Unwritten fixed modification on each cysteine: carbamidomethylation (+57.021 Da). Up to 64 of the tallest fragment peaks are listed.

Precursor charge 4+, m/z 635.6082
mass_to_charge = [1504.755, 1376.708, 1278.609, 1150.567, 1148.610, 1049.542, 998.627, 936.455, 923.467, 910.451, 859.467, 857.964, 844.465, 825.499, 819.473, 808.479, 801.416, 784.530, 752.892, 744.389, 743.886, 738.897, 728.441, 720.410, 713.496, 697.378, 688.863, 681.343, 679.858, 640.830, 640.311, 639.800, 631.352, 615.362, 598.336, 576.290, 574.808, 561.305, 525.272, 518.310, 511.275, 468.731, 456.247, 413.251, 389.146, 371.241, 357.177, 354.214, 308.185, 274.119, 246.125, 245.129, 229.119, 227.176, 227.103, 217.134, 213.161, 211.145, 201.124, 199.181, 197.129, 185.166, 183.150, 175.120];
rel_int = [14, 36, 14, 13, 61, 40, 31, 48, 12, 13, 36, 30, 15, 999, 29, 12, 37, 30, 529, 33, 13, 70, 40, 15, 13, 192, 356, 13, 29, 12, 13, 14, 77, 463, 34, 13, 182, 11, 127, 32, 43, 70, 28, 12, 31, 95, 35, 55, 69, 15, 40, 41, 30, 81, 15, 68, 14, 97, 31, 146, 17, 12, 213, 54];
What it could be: {"LIEDGRDHLVLDQPLPLPFPVR": 0.99}
PTMs: none | Molecular formula: C117H187N31O32 | Monoisotopic mass: 2538.3958 Da | Share of listed intensity explained: 85% | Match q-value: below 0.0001 | Taxon: Paracoccus denitrificans | Precursor neutral mass: 2538.404 Da
Ion assignments:
y7 825.499
b13^2+ 752.892
y5 615.362
b12^2+ 688.863
PL-28 internal 183.150
b10^2+ 574.808
a2 199.181
b9^2+ 525.272
PL internal 211.145
y3 371.241
b2 227.176
b11^2+ 631.352
b8^2+ 468.731
y5^2+ 308.185
PF-28 internal 217.134
b10 1148.610
y3-17 354.214
y1 175.120
b8 936.455
PF internal 245.129
b9 1049.542
y6 728.441
b14^2+ 801.416
b12 1376.708
LDQ internal 357.177
y5-17 598.336
y4 518.310
LD-28 internal 201.124
LD internal 229.119
b15^2+ 857.964
b12-18^2+ 679.858
VLDQ internal 456.247
PV internal 197.129
LV internal 213.161
b13-18^2+ 743.886
y7-17 808.479
y7^2+ 413.251
LV-28 internal 185.166

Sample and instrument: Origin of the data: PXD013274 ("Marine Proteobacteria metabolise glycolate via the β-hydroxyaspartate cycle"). Organism of origin: Paracoccus denitrificans PD1222. Sample conditions: strain: PD1222; material: cells; time: mid-exponential phase; extract: SDS lysate, tryptic peptides (SP3). Digested with trypsin. MS/MS acquired on Q Exactive.